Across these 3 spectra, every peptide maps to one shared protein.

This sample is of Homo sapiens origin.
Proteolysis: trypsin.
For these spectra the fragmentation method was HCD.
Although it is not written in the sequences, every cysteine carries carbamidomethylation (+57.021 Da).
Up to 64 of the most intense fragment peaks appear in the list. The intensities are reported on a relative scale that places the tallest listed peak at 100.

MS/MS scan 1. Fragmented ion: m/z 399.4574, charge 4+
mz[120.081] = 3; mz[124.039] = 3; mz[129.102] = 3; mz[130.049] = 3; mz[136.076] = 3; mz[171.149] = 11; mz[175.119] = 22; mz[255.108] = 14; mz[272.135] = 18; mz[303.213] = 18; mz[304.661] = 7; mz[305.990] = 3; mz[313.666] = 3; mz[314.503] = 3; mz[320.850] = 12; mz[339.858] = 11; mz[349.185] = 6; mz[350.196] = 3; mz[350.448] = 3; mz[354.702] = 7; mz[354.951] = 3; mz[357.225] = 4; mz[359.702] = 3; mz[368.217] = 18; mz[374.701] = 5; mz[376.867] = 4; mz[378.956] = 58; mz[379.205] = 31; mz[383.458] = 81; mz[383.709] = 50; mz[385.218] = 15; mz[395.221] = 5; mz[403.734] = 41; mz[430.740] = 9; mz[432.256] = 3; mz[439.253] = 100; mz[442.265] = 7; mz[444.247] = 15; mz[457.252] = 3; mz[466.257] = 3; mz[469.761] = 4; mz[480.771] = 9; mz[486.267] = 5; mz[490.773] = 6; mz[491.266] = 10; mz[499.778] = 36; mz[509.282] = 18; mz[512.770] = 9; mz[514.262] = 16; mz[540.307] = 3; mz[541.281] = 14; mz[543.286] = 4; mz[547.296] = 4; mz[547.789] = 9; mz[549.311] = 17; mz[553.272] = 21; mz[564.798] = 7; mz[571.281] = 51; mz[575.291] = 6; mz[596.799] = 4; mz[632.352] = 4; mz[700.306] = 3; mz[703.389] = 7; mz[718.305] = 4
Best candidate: DRLEGM(+15.99)AAFREKR (prob. 0.99)
Ion assignments:
ion	m/z
imm F	120.081
y1	175.119
b2-17	255.108
b2	272.135
y2	303.213
a3	357.225
y5-17^2	359.702
y5^2	368.217
p-64^4	383.458
p-64^4+i	383.709
b3	385.218
y6-17^2	395.221
y6^2	403.734
y7-17^2	430.740
y3	432.256
y7^2	439.253
y8-64^2	480.771
a4	486.267
y9-64^2	509.282
y8^2	512.770
b4	514.262
y9^2	541.281
a5	543.286
b5-18	553.272
b5	571.281
y10-18^2	596.799
b6-18	700.306

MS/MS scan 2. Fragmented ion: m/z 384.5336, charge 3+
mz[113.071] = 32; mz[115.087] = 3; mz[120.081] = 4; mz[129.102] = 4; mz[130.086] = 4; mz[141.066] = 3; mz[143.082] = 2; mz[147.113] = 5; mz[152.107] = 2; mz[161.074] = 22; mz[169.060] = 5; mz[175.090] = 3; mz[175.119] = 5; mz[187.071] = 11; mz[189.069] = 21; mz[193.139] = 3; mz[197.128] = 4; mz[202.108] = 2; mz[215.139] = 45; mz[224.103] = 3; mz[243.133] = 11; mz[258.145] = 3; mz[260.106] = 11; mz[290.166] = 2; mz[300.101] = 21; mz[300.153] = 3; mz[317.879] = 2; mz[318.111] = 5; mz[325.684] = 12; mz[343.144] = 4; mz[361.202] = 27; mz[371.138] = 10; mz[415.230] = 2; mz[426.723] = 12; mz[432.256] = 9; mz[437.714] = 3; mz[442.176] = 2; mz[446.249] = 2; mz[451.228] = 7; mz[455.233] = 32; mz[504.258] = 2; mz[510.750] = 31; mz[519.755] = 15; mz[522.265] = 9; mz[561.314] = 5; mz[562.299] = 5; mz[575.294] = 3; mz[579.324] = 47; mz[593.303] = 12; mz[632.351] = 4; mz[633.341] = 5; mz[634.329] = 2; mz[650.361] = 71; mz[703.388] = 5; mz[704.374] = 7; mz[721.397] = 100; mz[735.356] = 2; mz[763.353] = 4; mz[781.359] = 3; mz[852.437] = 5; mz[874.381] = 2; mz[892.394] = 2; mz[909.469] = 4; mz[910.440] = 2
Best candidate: LEGMAAFREK (prob. 0.99)
Ion assignments:
ion	m/z
int. AA-28	115.087
imm F	120.081
y1-18	129.102
y1-17	130.086
int. AA	143.082
y1	147.113
int. GM-28	161.074
int. EG-18	169.060
int. EG	187.071
int. GM	189.069
a2	215.139
b2	243.133
y2-18	258.145
int. GMA	260.106
y4^2	290.166
int. EGM-18	300.101
b3	300.153
int. EGM	318.111
y5^2	325.684
y6^2	361.202
y3-17	415.230
y7^2	426.723
y3	432.256
int. AAFR	446.249
y8^2	455.233
int. AFRE	504.258
y9-18^2	510.750
y9^2	519.755
y4-18	561.314
y4-17	562.299
y4	579.324
y5-18	632.351
y5-17	633.341
y5	650.361
y6-18	703.388
y6-17	704.374
y6	721.397
y7	852.437

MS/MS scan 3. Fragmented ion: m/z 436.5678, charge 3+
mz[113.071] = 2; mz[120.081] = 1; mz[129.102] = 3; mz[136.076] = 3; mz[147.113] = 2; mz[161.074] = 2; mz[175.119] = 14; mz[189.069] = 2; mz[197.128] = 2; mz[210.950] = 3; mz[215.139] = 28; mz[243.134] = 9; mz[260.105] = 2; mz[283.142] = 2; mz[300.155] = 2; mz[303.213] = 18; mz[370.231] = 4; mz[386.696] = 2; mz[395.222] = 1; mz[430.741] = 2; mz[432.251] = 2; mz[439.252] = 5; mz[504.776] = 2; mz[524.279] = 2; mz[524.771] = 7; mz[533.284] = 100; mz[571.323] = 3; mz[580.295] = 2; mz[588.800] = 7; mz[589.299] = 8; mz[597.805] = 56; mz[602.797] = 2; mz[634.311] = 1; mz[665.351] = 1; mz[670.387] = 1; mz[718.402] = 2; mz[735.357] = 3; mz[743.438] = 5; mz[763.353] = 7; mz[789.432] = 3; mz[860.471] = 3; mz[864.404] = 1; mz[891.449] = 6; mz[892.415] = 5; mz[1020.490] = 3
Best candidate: LEGMAAFREKR (prob. 0.99)
Ion assignments:
ion	m/z
imm F	120.081
int. GM-28	161.074
y1	175.119
int. GM	189.069
a2	215.139
b2	243.134
int. GMA	260.105
b3	300.155
y2	303.213
y6-17^2	395.222
y7-17^2	430.741
y7^2	439.252
y8^2	504.776
y9-18^2	524.279
y9-17^2	524.771
y9^2	533.284
y10-18^2	588.800
y10-18^2+i	589.299
y10^2	597.805
y5-17	718.402
y6-17	789.432
y7-17	860.471

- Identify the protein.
  Enoyl-CoA hydratase domain-containing protein 2, mitochondrial (ECHDC2, Q86YB7).

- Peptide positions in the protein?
  DRLEGMAAFREKR (273-285), LEGMAAFREK (275-284), LEGMAAFREKR (275-285).

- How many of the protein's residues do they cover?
  Of the 292 residues in the protein, the peptides cover 13, or 4%.